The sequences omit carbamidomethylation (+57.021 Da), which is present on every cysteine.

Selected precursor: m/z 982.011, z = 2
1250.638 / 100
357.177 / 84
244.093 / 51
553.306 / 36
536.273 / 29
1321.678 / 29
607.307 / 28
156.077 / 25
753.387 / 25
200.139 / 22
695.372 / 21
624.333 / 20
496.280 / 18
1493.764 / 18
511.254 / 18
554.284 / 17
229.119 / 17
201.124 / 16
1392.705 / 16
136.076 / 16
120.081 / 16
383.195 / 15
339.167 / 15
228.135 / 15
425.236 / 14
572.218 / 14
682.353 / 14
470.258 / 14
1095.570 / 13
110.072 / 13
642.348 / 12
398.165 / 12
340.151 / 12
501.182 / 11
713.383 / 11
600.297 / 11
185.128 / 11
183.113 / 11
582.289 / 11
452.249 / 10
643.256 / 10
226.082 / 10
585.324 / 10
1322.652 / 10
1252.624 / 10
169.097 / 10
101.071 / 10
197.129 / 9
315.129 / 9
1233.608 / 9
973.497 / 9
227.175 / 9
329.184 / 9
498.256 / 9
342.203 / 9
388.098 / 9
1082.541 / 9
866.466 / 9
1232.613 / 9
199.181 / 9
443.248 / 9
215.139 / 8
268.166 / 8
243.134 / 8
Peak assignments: y1 +H = 156.077, y4 +LNL = 496.280, y5 +G = 553.306, y6 +E = 682.353, y7 +A = 753.387, y8 +I = 866.466, y9^2 +E = 498.256, y10 +S = 1082.541, y12 +PA = 1250.638, y13 +A = 1321.678, y14 +A = 1392.705, y15 +T = 1493.764, b2 +QD = 244.093, b3 +L = 357.177, b4 +L = 470.258, b6 +TA = 642.348, b7 +A = 713.383, y5-NH3 = 536.273, y12-H2O = 1232.613, y12-NH3 = 1233.608, b2-H2O = 226.082, b3-H2O = 339.167, b3-NH3 = 340.151, b4-H2O = 452.249, b5-NH3 = 554.284, b6-H2O = 624.333, b7-H2O = 695.372, a1 = 101.071, a3 = 329.184, precursor-NH3^2 = 973.497, internal AP = 169.097, internal IA = 185.128, internal LT-H2O = 197.129, internal LL-CO = 199.181, internal LN-CO = 200.139, internal DL-CO = 201.124, internal LT = 215.139, internal LL = 227.175, internal LN = 228.135, internal DL = 229.119, internal EI = 243.134, internal DLL = 342.203, internal DLLT = 443.248, imm(H) = 110.072
Putative peptide: QDLLTAAPASEIAEGLNLH
Certainty: almost certain
Chemical formula: C85H139N23O30 | Theoretical neutral mass: 1962.0058 Da | Share of listed intensity explained: 76% | Bonds covered: 14 of 18 | Protein's organism: Homo sapiens | Measured neutral mass: 1962.007 Da | Order not shown by the fragments: Q1-D2, P8-A9, L16-L18

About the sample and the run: The sample was prepared from Homo sapiens. Conditions of this sample: material: formalin-fixed paraffin-embedded tumor tissue; clinical group: diffuse large B-cell lymphoma; mixed: patient tumor and super-SILAC cell line standard; extract: tryptic peptides, strong anion exchange fractionation. The method of fragmentation was HCD.